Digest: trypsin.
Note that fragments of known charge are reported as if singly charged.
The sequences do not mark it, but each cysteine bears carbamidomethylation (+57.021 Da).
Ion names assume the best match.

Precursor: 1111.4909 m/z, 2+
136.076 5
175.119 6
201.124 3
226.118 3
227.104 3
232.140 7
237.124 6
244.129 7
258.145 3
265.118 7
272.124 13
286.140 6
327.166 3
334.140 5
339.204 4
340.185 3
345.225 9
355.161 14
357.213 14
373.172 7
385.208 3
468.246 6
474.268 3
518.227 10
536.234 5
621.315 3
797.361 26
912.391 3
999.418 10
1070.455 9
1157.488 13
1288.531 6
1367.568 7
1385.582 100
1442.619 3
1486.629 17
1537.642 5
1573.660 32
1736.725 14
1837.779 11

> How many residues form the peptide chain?
Number of residues: 20.

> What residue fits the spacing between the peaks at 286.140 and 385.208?
With a residue mass of 99.068, valine (V) matches the gap of 99.068.

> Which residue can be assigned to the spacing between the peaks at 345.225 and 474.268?
The gap equals 129.043 and corresponds to glutamate (E), which has a residue mass of 129.043.

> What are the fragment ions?
136.076,immonium Y
175.119,y1
201.124,a2
232.140,y2
237.124,internal-TY-CO
258.145,a3
265.118,internal-TY
272.124,internal-N(+0.98)GV
286.140,b3
345.225,y3
357.213,a4
373.172,internal-N(+0.98)GVT
385.208,b4
468.246,b5-H2O
474.268,y4
797.361,y6
912.391,y7
999.418,y8
1070.455,y9
1157.488,y10
1288.531,y11
1367.568,y12-H2O
1385.582,y12
1486.629,y13
1573.660,y14
1736.725,y15
1837.779,y16

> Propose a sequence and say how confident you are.
LN(+0.98)GVTYSTPMSASDCYELGR
P(correct): 95%
Could also be: -

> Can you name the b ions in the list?
b3 and b4.